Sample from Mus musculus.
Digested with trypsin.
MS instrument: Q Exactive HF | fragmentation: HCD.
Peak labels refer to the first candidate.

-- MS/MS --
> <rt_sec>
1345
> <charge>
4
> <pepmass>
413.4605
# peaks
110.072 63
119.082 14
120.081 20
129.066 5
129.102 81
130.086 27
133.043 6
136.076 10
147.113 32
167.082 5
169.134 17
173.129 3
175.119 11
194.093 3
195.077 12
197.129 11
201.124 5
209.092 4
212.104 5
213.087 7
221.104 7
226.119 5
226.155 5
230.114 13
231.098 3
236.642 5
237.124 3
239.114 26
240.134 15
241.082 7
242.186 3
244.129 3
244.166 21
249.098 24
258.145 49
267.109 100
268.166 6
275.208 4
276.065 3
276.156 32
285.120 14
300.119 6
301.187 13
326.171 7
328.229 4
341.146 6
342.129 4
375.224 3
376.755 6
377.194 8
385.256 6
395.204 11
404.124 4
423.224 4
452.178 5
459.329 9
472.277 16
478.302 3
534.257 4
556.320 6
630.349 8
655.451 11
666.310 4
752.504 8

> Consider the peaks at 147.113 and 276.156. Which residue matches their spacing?
Between the peaks lies a gap of 129.043, matching glutamate (E), for which the residue mass is 129.043.

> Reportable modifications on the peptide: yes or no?
No, nothing to report.

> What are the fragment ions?
147.11 y1 +K | 276.16 y2 +E | 375.22 y3 +V | 472.28 y4 +P | 236.64 y4(2+) | 630.35 y6 +SA | 230.11 b2 +TQ | 237.12 b4(2+) +DK | 129.10 y1-H2O | 130.09 y1-NH3 | 258.15 y2-H2O | 212.10 b2-H2O | 213.09 b2-NH3 | 268.17 int(APV) | 326.17 int(PVE) | 110.07 immonium H | 120.08 immonium F | 136.08 immonium Y

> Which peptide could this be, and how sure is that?
* TQDKFTYHSAPVEK (confidence 99%)